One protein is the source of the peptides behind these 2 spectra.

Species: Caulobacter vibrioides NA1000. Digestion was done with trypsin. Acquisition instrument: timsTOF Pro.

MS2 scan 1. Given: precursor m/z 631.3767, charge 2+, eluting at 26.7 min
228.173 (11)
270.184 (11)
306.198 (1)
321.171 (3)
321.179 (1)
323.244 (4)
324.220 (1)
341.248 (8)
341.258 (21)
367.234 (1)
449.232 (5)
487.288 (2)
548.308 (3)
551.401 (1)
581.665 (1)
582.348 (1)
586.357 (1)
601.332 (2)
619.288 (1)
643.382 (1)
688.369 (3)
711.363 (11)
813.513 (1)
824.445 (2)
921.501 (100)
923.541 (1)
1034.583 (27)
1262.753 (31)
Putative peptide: VKIPIYVQSSK, probability 99%
What each peak is: 321.18 is y3, 449.23 is y4, 548.31 is y5, 711.36 is y6, 824.45 is y7, 921.50 is y8, 1034.58 is y9, 228.17 is b2, 341.26 is b3, 551.40 is b5, 813.51 is b7, 323.24 is b3-H2O, 487.29 is IPIY internal, 601.33 is PIYVQ internal, 688.37 is PIYVQS internal

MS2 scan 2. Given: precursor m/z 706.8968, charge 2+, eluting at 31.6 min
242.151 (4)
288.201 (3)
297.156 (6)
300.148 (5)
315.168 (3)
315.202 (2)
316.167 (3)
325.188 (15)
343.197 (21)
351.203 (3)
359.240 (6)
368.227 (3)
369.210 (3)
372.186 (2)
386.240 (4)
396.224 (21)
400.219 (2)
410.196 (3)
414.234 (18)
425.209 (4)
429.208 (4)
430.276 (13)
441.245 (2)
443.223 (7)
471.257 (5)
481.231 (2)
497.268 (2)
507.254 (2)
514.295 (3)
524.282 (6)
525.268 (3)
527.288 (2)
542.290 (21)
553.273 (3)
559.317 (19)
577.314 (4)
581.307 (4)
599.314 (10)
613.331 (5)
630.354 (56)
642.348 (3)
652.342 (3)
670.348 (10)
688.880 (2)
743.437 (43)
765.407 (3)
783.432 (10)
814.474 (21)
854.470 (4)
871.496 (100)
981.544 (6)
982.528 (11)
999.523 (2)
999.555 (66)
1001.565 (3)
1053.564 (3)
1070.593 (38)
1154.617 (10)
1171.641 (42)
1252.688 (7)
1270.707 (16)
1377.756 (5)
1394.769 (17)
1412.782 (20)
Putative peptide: AAVTAQGAIAEAALR, probability 99%
What each peak is: 288.20 is y2, 359.24 is y3, 430.28 is y4, 559.32 is y5, 630.35 is y6, 743.44 is y7, 814.47 is y8, 871.50 is y9, 999.56 is y10, 1070.59 is y11, 1171.64 is y12, 1270.71 is y13, 242.15 is b3, 343.20 is b4, 414.23 is b5, 542.29 is b6, 599.31 is b7, 670.35 is b8, 783.43 is b9, 854.47 is b10, 613.33 is y6-NH3, 981.54 is y10-H2O, 982.53 is y10-NH3, 1053.56 is y11-NH3, 527.29 is y11-NH3^2, 1154.62 is y12-NH3, 577.31 is y12-H2O^2, 1252.69 is y13-H2O, 325.19 is b4-H2O, 396.22 is b5-H2O, 524.28 is b6-H2O, 525.27 is b6-NH3, 581.31 is b7-H2O, 652.34 is b8-H2O, 315.20 is a4, 386.24 is a5, 514.30 is a6, 1412.78 is p, 400.22 is VTAQ internal

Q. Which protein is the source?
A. Poly(3-hydroxyalkanoate) polymerase (CCNA_01444, A0A0H3C9D4).

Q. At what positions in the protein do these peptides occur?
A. AAVTAQGAIAEAALR (97-111), VKIPIYVQSSK (550-560).

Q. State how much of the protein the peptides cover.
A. Coverage 4% (26/672 residues).